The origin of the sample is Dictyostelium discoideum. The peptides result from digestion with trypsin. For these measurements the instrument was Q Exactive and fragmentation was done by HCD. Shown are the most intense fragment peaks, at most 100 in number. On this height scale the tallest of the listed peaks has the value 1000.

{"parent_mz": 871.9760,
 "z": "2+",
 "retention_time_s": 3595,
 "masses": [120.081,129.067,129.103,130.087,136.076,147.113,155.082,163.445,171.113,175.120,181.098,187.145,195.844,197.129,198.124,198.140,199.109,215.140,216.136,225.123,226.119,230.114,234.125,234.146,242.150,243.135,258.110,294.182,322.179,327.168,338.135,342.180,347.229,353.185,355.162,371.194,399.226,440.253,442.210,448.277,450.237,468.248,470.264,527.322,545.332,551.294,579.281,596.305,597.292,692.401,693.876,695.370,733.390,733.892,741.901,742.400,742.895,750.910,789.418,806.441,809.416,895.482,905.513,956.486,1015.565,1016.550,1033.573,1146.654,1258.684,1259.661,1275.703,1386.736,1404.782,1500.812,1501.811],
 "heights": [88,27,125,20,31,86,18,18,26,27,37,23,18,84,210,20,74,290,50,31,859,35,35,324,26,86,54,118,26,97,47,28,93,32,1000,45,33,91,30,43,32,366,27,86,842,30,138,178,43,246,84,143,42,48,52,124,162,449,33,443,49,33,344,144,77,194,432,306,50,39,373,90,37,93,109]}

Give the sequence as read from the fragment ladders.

Neutral precursor mass: 1741.937 Da, from m/z 871.9760 at charge 2+.

The y series is read from the C-terminus and starts from water plus a proton (19.018):
y1 147.113: +128.095 = K
y2 234.146: +87.033 = S
y3 347.229: +113.083 = L/I
y4 448.277: +101.048 = T
y5 545.332: +97.055 = P
y6 692.401: +147.069 = F
y7 806.441: +114.040 = N
y8 905.513: +99.072 = V
y9 1033.573: +128.060 = Q
y10 1146.654: +113.081 = L/I
y11 1275.703: +129.049 = E
y13 1500.812: +225.109 = tentatively P + Q, order unknown
Between the last y ion and the whole peptide (MH+): 242.13 = tentatively E + L/I, or K + N, order unknown

b series, N-terminal end first, starting from the mass of a proton (1.007):
b2 243.135: +242.128 = tentatively E + L/I, or K + N, order unknown
b4 468.248: +225.113 = tentatively P + Q, order unknown
b5 597.292: +129.044 = E

The steps fix [242.128 Da][225.113 Da]ELQVNFPTLSK, where a mass stands for residues that they leave open. L is written for L/I.

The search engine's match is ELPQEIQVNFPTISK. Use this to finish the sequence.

- EL: calculated 242.127, observed 242.128
- PQ: calculated 225.111, observed 225.113
Peptide mass: 1741.925 Da (calculated).

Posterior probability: 0.99
Peaks accounted for: internal PQE at 355.162, internal PQ at 226.119, y5 at 545.332, y13^2 at 750.910, y7 at 806.441, y9 at 1033.573, y11 at 1275.703, b4 at 468.248, y8 at 905.513, y2 at 234.146, y10 at 1146.654, a2 at 215.140, y6 at 692.401, internal PQ-28 at 198.124, y9-17 at 1016.550, internal PQEIQ at 596.305, y13-17^2+i at 742.895, internal PQEIQV at 695.370, b5-18 at 579.281, y1-18 at 129.103, y13-17^2 at 742.400, y13+i at 1501.811, y13 at 1500.812, y3 at 347.229, a4 at 440.253, y12-17 at 1386.736, imm. F at 120.081, y1 at 147.113, y5-18 at 527.322, b2 at 243.135, y12-17^2 at 693.876, y9-18 at 1015.565, internal PT at 199.109, internal QE at 258.110, y13-18^2 at 741.901, y2-18 at 216.136, y11-17 at 1258.684, internal QEI at 371.194, y4 at 448.277, b5 at 597.292, internal PT-18 at 181.098, internal QE-28 at 230.114, internal PTIS at 399.226, y7-17 at 789.418, internal QEI-18 at 353.185, b4-18 at 450.237, b2-18 at 225.123, internal QVN at 342.180, internal EIQV at 470.264, internal IQ at 242.150, b3-18 at 322.179, internal PT-28 at 171.113, y1-17 at 130.087